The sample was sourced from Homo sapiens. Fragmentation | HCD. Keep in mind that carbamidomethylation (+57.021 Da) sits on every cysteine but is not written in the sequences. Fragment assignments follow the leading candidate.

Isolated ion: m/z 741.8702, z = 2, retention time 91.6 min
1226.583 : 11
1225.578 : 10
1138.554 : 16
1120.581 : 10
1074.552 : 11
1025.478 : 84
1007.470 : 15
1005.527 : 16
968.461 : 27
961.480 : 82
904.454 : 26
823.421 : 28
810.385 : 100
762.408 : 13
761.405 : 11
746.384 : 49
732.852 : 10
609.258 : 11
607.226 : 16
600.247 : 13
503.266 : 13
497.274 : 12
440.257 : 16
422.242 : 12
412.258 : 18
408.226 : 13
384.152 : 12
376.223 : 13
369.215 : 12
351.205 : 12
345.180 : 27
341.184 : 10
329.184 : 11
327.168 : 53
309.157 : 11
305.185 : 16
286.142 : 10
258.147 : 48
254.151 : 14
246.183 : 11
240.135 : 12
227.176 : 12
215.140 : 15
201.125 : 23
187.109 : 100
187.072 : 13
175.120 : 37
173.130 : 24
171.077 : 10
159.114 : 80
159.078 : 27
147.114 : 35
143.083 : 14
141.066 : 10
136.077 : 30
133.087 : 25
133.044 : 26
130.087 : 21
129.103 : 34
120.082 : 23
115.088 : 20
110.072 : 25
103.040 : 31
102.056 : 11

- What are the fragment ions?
  imm Y (136.077) | AS-H2O internal (141.066) | AS internal (159.078) | a_2 (159.114) | SL-CO internal (173.130) | y_1 (175.120) | b_2 (187.109) | SL internal (201.125) | b_3-H2O (240.135) | b_3 (258.147) | b_4-H2O (327.168) | ASLG internal (329.184) | b_4 (345.180) | GTPL internal (369.215) | b_5-H2O (440.257) | b_6-H2O (497.274) | y_4 (600.247) | y_6-CH4SO (746.384) | y_6 (810.385) | y_8-CH4SO (904.454) | y_9-CH4SO (961.480) | y_8 (968.461) | y_9-H2O (1007.470) | y_9 (1025.478) | y_10 (1138.554)

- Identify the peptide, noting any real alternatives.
  SVASLGGTPLYM(+15.99)DR [0.99]

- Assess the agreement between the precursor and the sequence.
  Error in ppm: +5.0 (calculated m/z 741.8665).

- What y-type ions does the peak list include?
  y1, y4, y6, y8, y9 and y10.

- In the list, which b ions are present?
  b2, b3 and b4.

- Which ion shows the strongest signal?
  Ion b_2 is the peak at m/z 187.109: the first 2 residues (SV), charge 1+.